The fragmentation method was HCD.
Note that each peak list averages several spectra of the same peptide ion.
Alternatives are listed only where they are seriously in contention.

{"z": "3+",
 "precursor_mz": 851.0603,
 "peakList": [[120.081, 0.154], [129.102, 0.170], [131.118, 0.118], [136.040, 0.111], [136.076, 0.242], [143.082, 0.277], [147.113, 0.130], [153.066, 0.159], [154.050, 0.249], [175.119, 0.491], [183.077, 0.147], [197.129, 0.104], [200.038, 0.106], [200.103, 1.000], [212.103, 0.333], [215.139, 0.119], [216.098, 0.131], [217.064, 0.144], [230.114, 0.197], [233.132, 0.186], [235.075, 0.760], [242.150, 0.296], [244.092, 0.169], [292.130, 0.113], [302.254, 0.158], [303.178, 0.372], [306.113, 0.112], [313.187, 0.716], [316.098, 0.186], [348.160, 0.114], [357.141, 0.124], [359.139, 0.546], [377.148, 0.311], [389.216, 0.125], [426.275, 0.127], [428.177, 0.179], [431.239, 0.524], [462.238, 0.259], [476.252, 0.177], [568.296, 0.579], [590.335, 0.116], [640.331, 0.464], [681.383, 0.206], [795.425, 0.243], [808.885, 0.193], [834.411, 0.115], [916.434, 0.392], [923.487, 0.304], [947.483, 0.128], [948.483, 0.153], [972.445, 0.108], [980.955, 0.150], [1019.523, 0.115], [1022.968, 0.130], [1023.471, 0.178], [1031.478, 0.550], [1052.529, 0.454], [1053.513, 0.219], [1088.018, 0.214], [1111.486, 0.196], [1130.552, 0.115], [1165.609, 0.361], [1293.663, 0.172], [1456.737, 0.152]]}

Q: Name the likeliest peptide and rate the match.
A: AASM(ox)ITESQC(cam)YQLEQNLHQQR - 0.99

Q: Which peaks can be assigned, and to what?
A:
* 136.076 = imm Y
* 143.082 = b2
* 175.119 = y1
* 197.129 = int IT-H2O
* 212.103 = b3-H2O
* 215.139 = int IT
* 216.098 = int SQ
* 217.064 = int SM(ox)-H2O
* 230.114 = b3
* 235.075 = int SM(ox)
* 242.150 = int QL
* 292.130 = int YQ
* 303.178 = y2
* 306.113 = int ASM(ox)
* 348.160 = int SM(ox)I
* 359.139 = b4-H2O
* 377.148 = b4
* 431.239 = y3
* 462.238 = y7²⁺
* 568.296 = y4
* 681.383 = y5
* 795.425 = y6
* 808.885 = y12²⁺
* 916.434 = y14²⁺
* 923.487 = y7
* 972.445 = y15-NH3²⁺
* 980.955 = y15²⁺
* 1022.968 = y16-NH3²⁺
* 1023.471 = y16-NH3²⁺+i
* 1031.478 = y16²⁺
* 1052.529 = y8
* 1088.018 = y17²⁺
* 1165.609 = y9
* 1293.663 = y10
* 1456.737 = y11

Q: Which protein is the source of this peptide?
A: HTH-type transcriptional repressor RspR (rspR, P0ACM2), residues 101 to 121.